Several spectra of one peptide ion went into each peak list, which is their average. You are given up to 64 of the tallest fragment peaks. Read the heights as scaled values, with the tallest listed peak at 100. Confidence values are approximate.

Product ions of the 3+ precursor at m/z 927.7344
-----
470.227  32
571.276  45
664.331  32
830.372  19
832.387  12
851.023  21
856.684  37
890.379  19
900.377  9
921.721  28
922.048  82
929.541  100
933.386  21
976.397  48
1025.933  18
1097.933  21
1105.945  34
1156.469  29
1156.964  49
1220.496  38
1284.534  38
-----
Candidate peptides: {"NVQQTC(+57.02)VSC(+57.02)GSSGHNVQNC(+57.02)PAGTYR": "90%"}
Elemental formula: C109H173N39O41S3
Intensity explained: 74%
Cleavages seen: 7 of 24
Annotated peaks:
-----
470.227  32 b4
571.276  45 b5
664.331  32 y6
830.372  19 b7
832.387  12 none
851.023  21 none
856.684  37 y23+++
890.379  19 none
900.377  9 b8-NH3
921.721  28 precursor-H2O+++
922.048  82 precursor-NH3+++
929.541  100 none
933.386  21 none
976.397  48 y18++
1025.933  18 y19++
1097.933  21 none
1105.945  34 y20++
1156.469  29 y21++
1156.964  49 y21++ 13C
1220.496  38 y22++
1284.534  38 y23++
-----

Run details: Taxonomy: Zea mays. Peptides were fragmented with CID.